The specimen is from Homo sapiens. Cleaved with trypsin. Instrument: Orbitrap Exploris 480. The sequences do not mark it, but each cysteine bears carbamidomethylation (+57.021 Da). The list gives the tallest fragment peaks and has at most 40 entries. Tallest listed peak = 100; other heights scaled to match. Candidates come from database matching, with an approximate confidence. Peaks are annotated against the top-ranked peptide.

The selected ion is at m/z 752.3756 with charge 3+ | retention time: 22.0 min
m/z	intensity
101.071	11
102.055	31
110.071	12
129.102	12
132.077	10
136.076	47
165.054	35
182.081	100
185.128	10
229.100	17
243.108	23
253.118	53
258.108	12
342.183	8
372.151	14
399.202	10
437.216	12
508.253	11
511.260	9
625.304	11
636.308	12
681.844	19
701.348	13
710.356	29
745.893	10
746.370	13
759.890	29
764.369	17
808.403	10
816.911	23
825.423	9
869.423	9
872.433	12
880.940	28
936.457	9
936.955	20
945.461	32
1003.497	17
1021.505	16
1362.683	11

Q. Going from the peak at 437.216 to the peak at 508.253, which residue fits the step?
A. Here the gap is 71.037, a match for alanine (A) with its residue mass of 71.037.

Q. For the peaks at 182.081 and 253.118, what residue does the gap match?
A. A difference of 71.037 is observed; it matches alanine (A), residue mass 71.037.

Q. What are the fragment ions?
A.
101.071  imm(Q)
102.055  a1
110.071  imm(H)
136.076  imm(Y)
182.081  y1
185.128  int. LA
229.100  int. PM
243.108  int. NQ
253.118  y2
258.108  int. QE
342.183  int. PMI
372.151  int. NQE
437.216  b4
508.253  b5
511.260  b9++
625.304  b11++
636.308  b6
681.844  b12++
701.348  b13-H2O++
710.356  b13++
759.890  b14++
764.369  b7
808.403  b15-NH3++
816.911  b15++
872.433  b16-NH3++
880.940  b16++
936.457  b17-H2O++
936.955  b17-NH3++
945.461  b17++
1003.497  b9-H2O
1021.505  b9
1362.683  b12

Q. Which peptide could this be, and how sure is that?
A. EGIHAQQKEPMIGVNQELAY
Confidence in the match: high, 99%

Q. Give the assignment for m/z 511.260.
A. m/z 511.260: b9++, the first 9 residues (EGIHAQQKE), charge 2+.

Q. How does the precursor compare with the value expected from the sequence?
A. The calculated m/z is 752.3757, so the error is -0.1 ppm.

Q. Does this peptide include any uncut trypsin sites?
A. 1, after K8.

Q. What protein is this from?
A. Alpha-S1-casein (CSN1S1, P02662, Bos taurus), residues 140 to 159.